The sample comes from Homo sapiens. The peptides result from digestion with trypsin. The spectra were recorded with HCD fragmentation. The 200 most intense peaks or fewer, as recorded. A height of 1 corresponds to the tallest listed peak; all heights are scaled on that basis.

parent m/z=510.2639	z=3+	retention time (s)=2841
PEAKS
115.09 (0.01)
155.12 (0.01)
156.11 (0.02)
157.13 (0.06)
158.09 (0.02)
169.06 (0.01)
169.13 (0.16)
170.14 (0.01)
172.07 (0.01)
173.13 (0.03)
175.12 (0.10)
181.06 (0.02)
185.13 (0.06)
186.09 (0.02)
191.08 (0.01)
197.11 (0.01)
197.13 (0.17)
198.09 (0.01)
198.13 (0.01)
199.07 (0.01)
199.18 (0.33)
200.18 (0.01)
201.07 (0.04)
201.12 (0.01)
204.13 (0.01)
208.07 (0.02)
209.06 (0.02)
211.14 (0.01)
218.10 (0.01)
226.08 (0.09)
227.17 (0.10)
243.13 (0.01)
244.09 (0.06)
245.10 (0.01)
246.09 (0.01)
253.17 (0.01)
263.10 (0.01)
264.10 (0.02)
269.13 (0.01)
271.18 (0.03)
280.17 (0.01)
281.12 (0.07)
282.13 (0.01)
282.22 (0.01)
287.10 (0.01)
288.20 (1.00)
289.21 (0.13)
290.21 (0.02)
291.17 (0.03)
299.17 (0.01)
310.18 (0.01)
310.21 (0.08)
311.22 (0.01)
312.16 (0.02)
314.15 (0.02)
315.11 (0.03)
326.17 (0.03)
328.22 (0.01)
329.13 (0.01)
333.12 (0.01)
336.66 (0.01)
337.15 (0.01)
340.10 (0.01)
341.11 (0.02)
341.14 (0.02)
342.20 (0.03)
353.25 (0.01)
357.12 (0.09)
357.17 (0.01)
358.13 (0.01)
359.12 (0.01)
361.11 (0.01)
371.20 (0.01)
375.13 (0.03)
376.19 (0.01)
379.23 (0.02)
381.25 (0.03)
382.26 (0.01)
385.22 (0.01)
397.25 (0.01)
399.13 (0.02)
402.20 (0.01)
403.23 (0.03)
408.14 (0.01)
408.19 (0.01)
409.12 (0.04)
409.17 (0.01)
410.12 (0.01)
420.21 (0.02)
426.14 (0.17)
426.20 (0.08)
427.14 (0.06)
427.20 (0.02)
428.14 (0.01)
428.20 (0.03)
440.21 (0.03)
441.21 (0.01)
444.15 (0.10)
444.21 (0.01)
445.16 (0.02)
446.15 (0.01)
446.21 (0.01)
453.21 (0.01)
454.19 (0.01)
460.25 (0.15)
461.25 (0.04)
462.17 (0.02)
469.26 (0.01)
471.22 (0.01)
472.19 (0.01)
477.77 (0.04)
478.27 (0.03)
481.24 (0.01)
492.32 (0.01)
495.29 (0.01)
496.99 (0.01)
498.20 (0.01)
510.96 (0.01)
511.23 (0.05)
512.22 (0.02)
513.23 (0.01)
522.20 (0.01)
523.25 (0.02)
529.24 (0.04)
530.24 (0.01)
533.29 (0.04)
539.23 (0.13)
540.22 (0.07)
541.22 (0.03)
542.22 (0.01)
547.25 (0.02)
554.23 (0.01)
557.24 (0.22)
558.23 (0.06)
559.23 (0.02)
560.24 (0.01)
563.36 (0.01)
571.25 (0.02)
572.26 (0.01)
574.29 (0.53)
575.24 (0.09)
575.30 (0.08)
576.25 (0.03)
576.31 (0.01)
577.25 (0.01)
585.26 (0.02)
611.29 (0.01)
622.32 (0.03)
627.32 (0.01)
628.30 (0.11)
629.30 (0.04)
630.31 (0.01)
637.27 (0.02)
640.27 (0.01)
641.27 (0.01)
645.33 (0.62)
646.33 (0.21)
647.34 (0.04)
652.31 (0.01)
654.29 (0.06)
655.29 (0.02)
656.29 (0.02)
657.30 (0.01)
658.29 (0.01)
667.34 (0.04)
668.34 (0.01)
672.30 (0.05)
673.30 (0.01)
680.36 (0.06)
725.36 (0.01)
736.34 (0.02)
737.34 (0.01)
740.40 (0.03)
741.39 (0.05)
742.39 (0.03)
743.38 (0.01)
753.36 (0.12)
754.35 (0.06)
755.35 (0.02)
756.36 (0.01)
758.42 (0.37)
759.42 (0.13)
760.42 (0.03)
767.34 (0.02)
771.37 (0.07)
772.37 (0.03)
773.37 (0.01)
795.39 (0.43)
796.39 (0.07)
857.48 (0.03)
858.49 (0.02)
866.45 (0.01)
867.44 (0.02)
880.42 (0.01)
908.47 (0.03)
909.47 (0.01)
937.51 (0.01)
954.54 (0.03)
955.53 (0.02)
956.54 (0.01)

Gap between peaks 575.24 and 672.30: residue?
It works out to 97.06, which fits proline (P) (residue mass 97.05).

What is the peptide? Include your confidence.
1. ENMSIPVIANGDIR (99%)

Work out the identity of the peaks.
157.13 -> int. IA-CO | 158.09 -> y1-NH3 | 169.13 -> int. PV-CO | 170.14 -> int. PV-CO iso1 | 172.07 -> int. NG | 173.13 -> int. SI-CO | 175.12 -> y1 | 185.13 -> int. IA | 186.09 -> int. AN | 197.13 -> int. PV | 198.13 -> int. PV iso1 | 201.12 -> int. SI | 211.14 -> int. IP | 218.10 -> int. NM-CO | 226.08 -> b2-H2O | 244.09 -> b2 | 245.10 -> b2 iso1 | 246.09 -> int. NM | 271.18 -> y2-NH3 | 287.10 -> int. NGD | 288.20 -> y2 | 289.21 -> y2 iso1 | 290.21 -> y2 iso2 | 299.17 -> int. IAN | 310.21 -> int. IPV | 311.22 -> int. IPV iso1 | 315.11 -> int. NMS-H2O | 333.12 -> int. NMS | 357.12 -> b3-H2O | 358.13 -> b3-H2O iso1 | 371.20 -> y7-NH3++ | 375.13 -> b3 | 381.25 -> int. PVIA | 382.26 -> int. PVIA iso1 | 385.22 -> y3-H2O | 397.25 -> int. SIPV | 403.23 -> y3 | 444.15 -> b4-H2O | 445.16 -> b4-H2O iso1 | 446.21 -> int. NMSI | 460.25 -> y4 | 461.25 -> y4 iso1 | 462.17 -> b4 | 469.26 -> y9-NH3++ | 477.77 -> y9++ | 478.27 -> y9++ iso1 | 495.29 -> int. PVIAN | 547.25 -> a5 | 557.24 -> b5-H2O | 574.29 -> y5 | 575.24 -> b5 | 575.30 -> y5 iso1 | 576.25 -> b5 iso1 | 577.25 -> b5 iso2 | 627.32 -> y6-H2O | 628.30 -> y6-NH3 | 629.30 -> y6-NH3 iso1 | 645.33 -> y6 | 646.33 -> y6 iso1 | 647.34 -> y6 iso2 | 654.29 -> b6-H2O | 655.29 -> b6-H2O iso1 | 672.30 -> b6 | 673.30 -> b6 iso1 | 740.40 -> y7-H2O | 741.39 -> y7-NH3 | 742.39 -> y7-NH3 iso1 | 753.36 -> b7-H2O | 758.42 -> y7 | 759.42 -> y7 iso1 | 760.42 -> y7 iso2 | 771.37 -> b7 | 772.37 -> b7 iso1 | 773.37 -> b7 iso2 | 857.48 -> y8 | 858.49 -> y8 iso1 | 866.45 -> b8-H2O | 937.51 -> y9-NH3 | 954.54 -> y9

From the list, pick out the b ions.
b2, b3, b4, b5, b6 and b7.